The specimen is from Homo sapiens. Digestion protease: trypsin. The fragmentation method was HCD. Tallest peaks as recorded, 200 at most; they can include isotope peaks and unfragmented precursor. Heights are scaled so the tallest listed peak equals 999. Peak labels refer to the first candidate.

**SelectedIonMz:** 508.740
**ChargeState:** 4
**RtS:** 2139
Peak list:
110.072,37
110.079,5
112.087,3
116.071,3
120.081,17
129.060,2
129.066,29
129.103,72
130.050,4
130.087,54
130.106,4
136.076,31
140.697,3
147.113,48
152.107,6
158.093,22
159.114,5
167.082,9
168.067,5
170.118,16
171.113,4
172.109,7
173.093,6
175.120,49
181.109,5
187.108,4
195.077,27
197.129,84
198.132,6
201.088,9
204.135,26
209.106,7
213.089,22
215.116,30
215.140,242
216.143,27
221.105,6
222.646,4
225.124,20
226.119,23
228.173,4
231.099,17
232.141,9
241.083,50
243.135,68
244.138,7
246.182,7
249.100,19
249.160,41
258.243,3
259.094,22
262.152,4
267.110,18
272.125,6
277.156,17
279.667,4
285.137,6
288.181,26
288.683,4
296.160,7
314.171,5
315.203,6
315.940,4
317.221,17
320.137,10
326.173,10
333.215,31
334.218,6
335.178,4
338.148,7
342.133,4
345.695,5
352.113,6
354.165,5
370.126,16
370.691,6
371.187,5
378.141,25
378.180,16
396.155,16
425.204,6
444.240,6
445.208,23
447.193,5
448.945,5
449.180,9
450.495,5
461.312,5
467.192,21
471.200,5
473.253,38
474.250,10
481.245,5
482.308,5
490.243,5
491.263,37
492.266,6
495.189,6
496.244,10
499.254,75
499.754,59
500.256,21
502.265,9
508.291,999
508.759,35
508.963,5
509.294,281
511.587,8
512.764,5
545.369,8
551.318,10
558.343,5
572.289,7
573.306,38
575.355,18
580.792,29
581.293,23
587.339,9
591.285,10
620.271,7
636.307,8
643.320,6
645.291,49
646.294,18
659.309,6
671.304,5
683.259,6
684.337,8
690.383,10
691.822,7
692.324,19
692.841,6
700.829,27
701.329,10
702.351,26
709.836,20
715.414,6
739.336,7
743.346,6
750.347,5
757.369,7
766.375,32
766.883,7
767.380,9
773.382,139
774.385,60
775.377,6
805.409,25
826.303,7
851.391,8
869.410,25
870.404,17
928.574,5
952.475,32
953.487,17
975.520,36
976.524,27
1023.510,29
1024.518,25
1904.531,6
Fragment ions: 147.11 y1, 246.18 y2, 333.22 y3, 461.31 y4, 575.36 y5, 288.18 y5^2+, 690.38 y6, 345.70 y6^2+, 805.41 y7, 952.48 y8, 1023.51 y9, 580.79 y10^2+, 709.84 y12^2+, 766.38 y13^2+, 243.14 b2, 743.35 b6, 129.10 y1-H2O, 130.09 y1-NH3, 228.17 y2-H2O, 315.20 y3-H2O, 222.65 y4-NH3^2+, 279.67 y5-NH3^2+, 636.31 y11-H2O^2+, 700.83 y12-H2O^2+, 757.37 y13-H2O^2+, 225.12 b2-H2O, 354.17 b3-H2O, 215.14 a2, 320.14 internal EHA-H2O, 338.15 internal EHA, 378.14 internal EEH-H2O, 396.16 internal EEH, 445.21 internal DNKS, 467.19 internal EEHA, 471.20 internal HAFD, 110.07 imm. H, 120.08 imm. F, 130.11 y1-H2O M+1, 216.14 a2 M+1, 244.14 b2 M+1, 288.68 y5^2+ M+1, 334.22 y3 M+1, 581.29 y10^2+ M+1, 701.33 y12-H2O^2+ M+1, 766.88 y13^2+ M+1, 767.38 y13^2+ M+2, 953.49 y8 M+1, 1024.52 y9 M+1
Possible sequences: {"LEEEIEEHAFDDNKSVK": "90%"}
Elemental formula: C87H134N22O34 | Calculated mass: 2030.9433 Da | Intensity explained: 27% | Bonds covered: 14 of 16 | Protein match: Transmembrane and coiled-coil domain-containing protein 3 (TMCO3, Q6UWJ1) | Taxon: Homo sapiens | Neutral mass: 2030.931 Da